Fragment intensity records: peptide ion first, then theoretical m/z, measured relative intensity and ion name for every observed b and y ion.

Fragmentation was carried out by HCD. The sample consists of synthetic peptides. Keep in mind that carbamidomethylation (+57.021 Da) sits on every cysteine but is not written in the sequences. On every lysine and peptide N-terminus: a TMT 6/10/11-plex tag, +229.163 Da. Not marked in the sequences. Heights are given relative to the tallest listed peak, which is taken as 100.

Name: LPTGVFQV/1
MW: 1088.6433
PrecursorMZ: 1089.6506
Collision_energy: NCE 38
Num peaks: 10
246.145 4 y2
343.254 100 b1
393.213 4 y3
440.307 6 b2
541.355 11 b3
598.376 36 b4
697.445 22 b5
747.404 7 y7
844.513 10 b6
972.572 3 b7

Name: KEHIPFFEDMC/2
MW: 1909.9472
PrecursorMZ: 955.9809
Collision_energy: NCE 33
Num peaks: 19
179.048 25 y1
310.089 10 y2
425.116 4 y3
532.337 13 b5++
554.159 2 y4
587.428 12 b1
605.871 33 b6++
679.405 18 b7++
701.227 4 y5
716.471 15 b2
743.927 22 b8++
801.440 100 b9++
853.530 78 b3
866.960 11 b10++
945.348 27 y7
966.614 66 b4
1058.432 2 y8
1195.491 2 y9
1210.735 3 b6

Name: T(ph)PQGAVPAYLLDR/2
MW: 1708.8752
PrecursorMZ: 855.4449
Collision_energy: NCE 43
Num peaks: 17
175.119 100 y1
290.146 7 y2
403.230 10 y3
411.184 24 b1
516.314 7 y4
636.296 1 b3
679.377 5 y5
693.317 1 b4
750.414 2 y6
764.354 4 b5
847.467 34 y7
863.423 3 b6
946.536 7 y8
1017.573 4 y9
1074.594 13 y10
1202.653 7 y11
1299.706 26 y12

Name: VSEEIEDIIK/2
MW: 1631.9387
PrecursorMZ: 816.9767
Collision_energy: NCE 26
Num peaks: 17
329.239 64 b1
376.276 100 y1
416.271 9 b2
489.360 34 y2
545.313 28 b3
602.444 88 y3
674.356 33 b4
717.471 35 y4
787.440 30 b5
846.513 36 y5
916.482 31 b6
959.597 24 y6
1031.509 93 b7
1144.594 33 b8
1217.683 13 y8
1257.678 46 b9
1304.715 70 y9

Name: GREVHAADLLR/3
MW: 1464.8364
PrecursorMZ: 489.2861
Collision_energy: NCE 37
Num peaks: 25
175.119 44 y1
222.150 4 b2++
286.671 5 b3++
287.192 1 b1
288.203 4 y2
336.206 2 b4++
398.227 5 y7++
401.287 29 y3
404.735 12 b5++
440.254 7 b6++
443.293 2 b2
475.772 8 b7++
512.283 2 y9++
516.314 6 y4
533.286 100 b8++
572.335 2 b3
587.351 17 y5
589.828 14 b9++
590.333 5 y10++
646.370 6 b10++
658.388 34 y6
795.447 9 y7
894.516 4 y8
1023.558 2 y9
1065.564 2 b8

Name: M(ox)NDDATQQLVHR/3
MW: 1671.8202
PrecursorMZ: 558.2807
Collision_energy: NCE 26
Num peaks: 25
175.119 37 y1
262.669 7 y4++
312.178 52 y2
326.698 11 y5++
377.206 4 b1
390.727 17 y6++
411.246 74 y3
441.251 37 y7++
476.770 26 y8++
491.249 4 b2
524.330 80 y4
534.283 9 y9++
606.275 13 b3
652.389 98 y5
721.302 67 b4
749.862 20 b11++
780.448 59 y6
792.340 100 b5
881.495 22 y7
893.387 46 b6
952.532 4 y8
1021.446 22 b7
1149.504 9 b8
1262.588 2 b9
1361.657 4 b10